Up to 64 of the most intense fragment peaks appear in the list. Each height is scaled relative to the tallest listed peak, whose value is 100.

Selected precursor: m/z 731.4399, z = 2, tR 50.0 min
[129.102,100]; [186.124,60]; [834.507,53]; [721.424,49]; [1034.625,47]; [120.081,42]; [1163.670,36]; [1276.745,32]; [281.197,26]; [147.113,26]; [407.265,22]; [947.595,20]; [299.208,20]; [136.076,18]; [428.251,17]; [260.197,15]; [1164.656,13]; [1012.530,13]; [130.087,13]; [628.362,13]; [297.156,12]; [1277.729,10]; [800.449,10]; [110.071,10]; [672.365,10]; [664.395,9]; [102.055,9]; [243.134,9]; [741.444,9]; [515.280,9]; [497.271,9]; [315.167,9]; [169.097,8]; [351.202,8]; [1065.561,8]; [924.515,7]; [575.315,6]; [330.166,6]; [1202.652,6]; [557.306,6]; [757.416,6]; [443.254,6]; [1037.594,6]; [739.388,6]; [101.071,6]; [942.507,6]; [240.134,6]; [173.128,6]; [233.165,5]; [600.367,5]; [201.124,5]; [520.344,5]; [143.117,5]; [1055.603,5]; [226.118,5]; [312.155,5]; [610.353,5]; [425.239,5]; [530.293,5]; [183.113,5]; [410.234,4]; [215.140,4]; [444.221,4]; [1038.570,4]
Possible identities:
  GKLESILGGSIFLK (99%)
Mods: none | Theoretical neutral mass: 1460.8603 Da | Precursor error: +3.4 ppm | Intensity explained: 79% | Backbone bonds with an ion: 11 of 13 | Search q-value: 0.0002 | Protein: Lipoprotein (ANACAC_00816, B0MB89) | Protein's organism: Anaerostipes caccae | Observed mass: 1460.865 Da
Fragment assignments: 102.055 (E immonium); 120.081 (F immonium); 129.102 (y1-H2O); 130.087 (y1-NH3); 147.113 (y1); 169.097 (b2-NH3); 173.128 (internal-SI-CO); 183.113 (internal-SI-H2O); 186.124 (b2); 201.124 (internal-SI); 215.140 (internal-LE-CO); 243.134 (internal-LE); 260.197 (y2); 281.197 (b3-H2O); 299.208 (b3); 312.155 (internal-LES-H2O); 315.167 (internal-LGGS); 330.166 (internal-LES); 407.265 (y3); 410.234 (b4-H2O); 428.251 (b4); 497.271 (b5-H2O); 515.280 (b5); 520.344 (y4); 600.367 (a6); 610.353 (b6-H2O); 628.362 (b6); 664.395 (y6); 721.424 (y7); 741.444 (b7); 834.507 (y8); 924.515 (b10-H2O); 947.595 (y9); 1034.625 (y10); 1037.594 (b11-H2O); 1038.570 (b11-NH3); 1055.603 (b11); 1163.670 (y11); 1276.745 (y12)

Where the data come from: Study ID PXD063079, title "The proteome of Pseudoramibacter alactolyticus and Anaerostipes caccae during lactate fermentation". Species in the dataset: Anaerostipes caccae and Pseudoramibacter alactolyticus. Sample details: material: cells; time: mid-exponential phase. Protease used: trypsin. How were the spectra acquired? On Q Exactive, using HCD.